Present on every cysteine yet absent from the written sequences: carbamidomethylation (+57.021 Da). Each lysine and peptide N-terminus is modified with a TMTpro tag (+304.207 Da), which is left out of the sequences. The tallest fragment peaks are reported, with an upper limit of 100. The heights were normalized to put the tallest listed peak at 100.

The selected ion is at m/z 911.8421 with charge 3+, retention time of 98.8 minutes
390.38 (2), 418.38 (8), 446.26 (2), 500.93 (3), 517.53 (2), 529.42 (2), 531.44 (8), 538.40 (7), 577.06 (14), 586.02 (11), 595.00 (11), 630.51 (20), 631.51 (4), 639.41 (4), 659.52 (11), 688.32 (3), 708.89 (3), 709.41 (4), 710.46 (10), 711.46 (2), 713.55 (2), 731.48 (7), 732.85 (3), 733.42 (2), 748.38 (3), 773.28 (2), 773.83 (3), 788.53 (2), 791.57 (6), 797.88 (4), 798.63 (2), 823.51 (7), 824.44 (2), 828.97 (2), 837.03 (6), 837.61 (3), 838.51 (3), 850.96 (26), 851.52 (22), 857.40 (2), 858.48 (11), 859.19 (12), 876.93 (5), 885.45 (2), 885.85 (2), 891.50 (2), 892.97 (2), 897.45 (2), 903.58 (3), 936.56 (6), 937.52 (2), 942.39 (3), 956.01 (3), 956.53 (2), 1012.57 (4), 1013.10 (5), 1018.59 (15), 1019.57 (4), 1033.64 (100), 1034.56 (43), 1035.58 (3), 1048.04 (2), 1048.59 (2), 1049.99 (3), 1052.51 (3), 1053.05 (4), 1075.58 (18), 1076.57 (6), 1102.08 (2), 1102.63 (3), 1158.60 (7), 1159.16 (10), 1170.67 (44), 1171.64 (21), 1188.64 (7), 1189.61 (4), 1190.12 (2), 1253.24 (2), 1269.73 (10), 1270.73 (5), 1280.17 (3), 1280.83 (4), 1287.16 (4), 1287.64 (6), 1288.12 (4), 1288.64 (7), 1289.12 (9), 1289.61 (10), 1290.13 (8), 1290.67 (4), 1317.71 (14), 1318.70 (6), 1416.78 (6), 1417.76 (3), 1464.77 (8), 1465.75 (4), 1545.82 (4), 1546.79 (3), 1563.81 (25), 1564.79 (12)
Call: ILVTGDDGLEFVHPLIATTVYR (prob. 0.99)
Precursor error: -1.1 ppm
From protein: Cys-tRNA(Pro) deacylase YbaK (KY5_7030, A0A291QKF2)
Location: 339-360
Protein's organism: Streptomyces formicae
Measured neutral mass: 2732.504 Da
Order taken from the database: T19-Y21
Peak identities: 1033.64 y(9), 1170.67 y(10), 1034.56 y(9) iso1, 850.96 b(13)(2+), 1563.81 b(12), 1171.64 y(10) iso1, 630.51 b(3), 1075.58 b(8), 1018.59 b(7), 1317.71 b(10), 1564.79 b(12) iso1, 586.02 y(10)(2+), 659.52 b(10)(2+), 858.48 y(15)(2+), 595.00 b(9)(2+), 1269.73 y(11), 710.46 y(6), 1464.77 b(11), 418.38 b(1), 531.44 b(2), 823.51 y(7), 731.48 b(4), 1188.64 b(9), 538.40 y(4), 1158.60 y(21)(2+), 1076.57 b(8) iso1, 936.56 y(8), 1318.70 b(10) iso1, 1416.78 y(12), 1270.73 y(11) iso1, 1019.57 b(7) iso1, 1012.57 b(16)(2+), 639.41 y(5), 631.51 b(3) iso1, 1189.61 b(9) iso1, 1465.75 b(11) iso1, 1417.76 y(12) iso1, 1052.51 y(19)(2+), 1280.17 b(21)(2+), 903.58 b(6), 708.89 y(12)(2+), 956.01 b(15)(2+), 1048.04 b(17)(2+), 711.46 y(6) iso1, 788.53 b(5), 390.38 a(1), 937.52 y(8) iso1, 1102.08 y(20)(2+), 824.44 y(7) iso1

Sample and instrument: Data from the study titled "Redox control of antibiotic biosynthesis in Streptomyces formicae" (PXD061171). The sample is from Streptomyces formicae. Sample details: material: whole-cell biomass; medium: SFM agar; time: 5 days growth. Digest: trypsin. The peptide ions were fragmented by CID; the mass spectrometer was Orbitrap Eclipse. Fragment masses are of low resolution, good to about 0.5 m/z.